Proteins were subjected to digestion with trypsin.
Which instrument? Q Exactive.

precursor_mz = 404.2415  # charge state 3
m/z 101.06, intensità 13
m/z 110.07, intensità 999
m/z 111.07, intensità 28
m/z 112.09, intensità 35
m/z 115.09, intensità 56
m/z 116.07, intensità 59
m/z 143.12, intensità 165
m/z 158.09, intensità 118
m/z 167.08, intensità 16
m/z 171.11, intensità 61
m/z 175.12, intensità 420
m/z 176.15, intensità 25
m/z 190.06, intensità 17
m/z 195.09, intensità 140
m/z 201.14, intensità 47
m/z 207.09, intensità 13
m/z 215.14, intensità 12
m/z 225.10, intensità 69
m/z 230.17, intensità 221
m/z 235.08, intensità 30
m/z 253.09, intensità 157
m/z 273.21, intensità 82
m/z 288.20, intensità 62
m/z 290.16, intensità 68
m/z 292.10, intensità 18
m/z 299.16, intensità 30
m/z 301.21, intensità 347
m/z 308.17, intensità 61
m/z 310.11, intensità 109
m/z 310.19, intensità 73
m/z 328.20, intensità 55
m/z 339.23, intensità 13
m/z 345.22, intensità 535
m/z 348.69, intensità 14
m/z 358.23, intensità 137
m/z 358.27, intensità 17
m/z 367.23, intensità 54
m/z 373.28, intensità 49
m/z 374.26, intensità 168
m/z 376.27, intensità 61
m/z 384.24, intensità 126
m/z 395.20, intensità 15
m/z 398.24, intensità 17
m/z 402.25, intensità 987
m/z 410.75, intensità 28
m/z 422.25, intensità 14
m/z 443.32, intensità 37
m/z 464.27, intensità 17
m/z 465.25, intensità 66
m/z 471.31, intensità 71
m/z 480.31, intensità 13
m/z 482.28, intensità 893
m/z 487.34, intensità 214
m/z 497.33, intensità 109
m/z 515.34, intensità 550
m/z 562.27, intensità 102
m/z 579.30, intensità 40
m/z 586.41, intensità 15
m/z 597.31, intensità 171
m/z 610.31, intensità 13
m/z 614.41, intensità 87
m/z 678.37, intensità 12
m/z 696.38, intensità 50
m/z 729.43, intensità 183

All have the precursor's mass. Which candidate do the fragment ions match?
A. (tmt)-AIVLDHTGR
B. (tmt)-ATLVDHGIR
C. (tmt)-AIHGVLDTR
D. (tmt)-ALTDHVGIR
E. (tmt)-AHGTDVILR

The answer is B. Matches among the b and y ions: 2 for A, 13 for B, 2 for C, 7 for D and 3 for E.

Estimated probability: 99%
Assigned peaks: 110.07 (immonium H) | 402.25 (b2) | 482.28 (y4) | 515.34 (b3) | 345.22 (y3) | 175.12 (y1) | 301.21 (b1) | 230.17 (whole tag) | 487.34 (a3) | 729.43 (b5) | 597.31 (y5) | 374.26 (a2) | 143.12 (int GI-CO) | 253.09 (int DH) | 195.09 (int HG) | 384.24 (b2-H2O) | 158.09 (y1-NH3) | 497.33 (b3-H2O) | 310.11 (int DHG) | 614.41 (b4) | 273.21 (a1) | 225.10 (int DH-CO) | 465.25 (y4-NH3) | 288.20 (y2) | 308.17 (int HGI) | 171.11 (int GI) | 328.20 (y3-NH3) | 696.38 (y6) | 579.30 (y5-H2O) | 112.09 (immonium R-NH3) | 299.16 (y5^2+) | 398.24 (prec-H2O^3+) | 464.27 (y4-H2O) | 586.41 (a4) | 348.69 (y6^2+) | 215.14 (int TL) | 678.37 (y6-H2O)